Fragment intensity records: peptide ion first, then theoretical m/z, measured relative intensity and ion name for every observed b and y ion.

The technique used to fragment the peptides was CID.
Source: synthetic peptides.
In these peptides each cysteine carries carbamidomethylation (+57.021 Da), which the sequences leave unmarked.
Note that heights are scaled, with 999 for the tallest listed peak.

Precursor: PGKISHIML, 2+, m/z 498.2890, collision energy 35
263.142 210 y2
283.176 60 b3
300.662 10 y5++
310.679 20 b6++
367.221 340 b7++
376.226 160 y3
396.261 90 b4
421.252 30 y7++
432.742 999 b8++
449.763 30 y8++
483.293 80 b5
513.285 30 y4
600.317 90 y5
620.352 130 b6
713.401 50 y6
733.436 440 b7
841.496 20 y7
864.476 40 b8
898.518 40 y8

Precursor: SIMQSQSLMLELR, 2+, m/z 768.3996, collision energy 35
288.203 180 y2
332.164 30 b3
417.246 330 y3
460.222 50 b4
530.330 400 y4
547.254 70 b5
602.821 100 y10++
661.370 440 y5
668.342 999 y11++
675.313 90 b6
724.884 30 y12++
774.454 150 y6
861.486 400 y7
875.429 90 b8
989.545 280 y8
1006.470 140 b9
1076.577 519 y9
1119.554 150 b10
1204.635 170 y10
1248.596 120 b11
1335.676 70 y11
1361.680 50 b12

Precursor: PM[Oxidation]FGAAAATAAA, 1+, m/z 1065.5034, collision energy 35
392.164 56 b3
449.185 42 b4
520.222 113 b5
546.288 42 y7
591.260 267 b6
617.325 28 y8
662.297 281 b7
674.347 56 y9
733.334 633 b8
821.415 84 y10
834.381 324 b9
905.419 900 b10
968.451 56 y11
976.456 999 b11

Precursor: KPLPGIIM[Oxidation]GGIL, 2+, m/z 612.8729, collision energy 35
226.155 30 b2
245.186 20 y2
339.239 200 b3
359.229 20 y4
490.784 120 b10++
506.264 40 y5
547.326 999 b11++
606.397 70 b6
719.481 90 b7
866.517 60 b8
886.507 240 y9
923.538 20 b9
980.560 110 b10
999.591 70 y10
1093.644 40 b11

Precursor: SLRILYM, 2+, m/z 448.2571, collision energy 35
150.058 280 y1
201.123 30 b2
313.122 889 y2
357.224 80 b3
373.732 220 b6++
404.741 40 y6++
426.206 230 y3
470.309 80 b4
539.290 70 y4
583.393 959 b5
695.391 130 y5
746.456 999 b6

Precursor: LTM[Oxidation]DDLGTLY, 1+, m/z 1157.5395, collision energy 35
477.201 13 b4
566.318 40 y5
592.228 67 b5
705.312 107 b6
762.334 93 b7
863.382 386 b8
943.408 27 y8
976.466 999 b9